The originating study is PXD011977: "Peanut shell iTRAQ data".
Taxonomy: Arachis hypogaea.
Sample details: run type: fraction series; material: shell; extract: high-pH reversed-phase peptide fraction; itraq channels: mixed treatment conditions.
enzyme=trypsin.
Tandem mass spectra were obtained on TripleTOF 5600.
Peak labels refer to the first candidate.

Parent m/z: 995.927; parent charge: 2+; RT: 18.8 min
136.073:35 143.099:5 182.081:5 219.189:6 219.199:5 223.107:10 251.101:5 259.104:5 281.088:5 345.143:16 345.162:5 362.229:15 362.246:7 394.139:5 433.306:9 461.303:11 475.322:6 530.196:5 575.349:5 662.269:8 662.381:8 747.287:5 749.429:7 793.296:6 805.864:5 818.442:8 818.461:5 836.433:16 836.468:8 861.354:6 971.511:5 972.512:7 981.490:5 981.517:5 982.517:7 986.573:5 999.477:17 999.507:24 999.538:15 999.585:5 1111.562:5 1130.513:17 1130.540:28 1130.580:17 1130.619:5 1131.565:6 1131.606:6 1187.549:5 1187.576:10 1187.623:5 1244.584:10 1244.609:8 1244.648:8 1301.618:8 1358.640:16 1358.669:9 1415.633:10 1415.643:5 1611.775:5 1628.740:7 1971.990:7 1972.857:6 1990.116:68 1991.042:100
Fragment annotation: 182.08 is y1; 345.14 is y2; 747.29 is y8; 861.35 is y10; 362.23 is b1; 461.30 is b2; 575.35 is b4; 662.38 is b5; 836.43 is b7; 999.51 is b8; 1130.54 is b9; 1187.58 is b10; 1244.58 is b11; 1301.62 is b12; 1358.64 is b13; 1415.64 is b14; 818.44 is b7-H2O; 981.49 is b8-H2O; 1628.74 is b17-H2O; 433.31 is a2; 971.51 is a8; 259.10 is GGGS internal; 136.07 is immonium Y
Matches:
1) [+304.2054]-GVGGSSSYMGGGGGSGSYY: firm
PTMs: an iTRAQ 8-plex tag on the N-terminus
Calculated mass: 1989.8681 Da
Share of listed intensity explained: 37%
Cleavages seen: 14 of 18
Precursor neutral mass: 1989.839 Da
Stretches of unproven order: S15-S17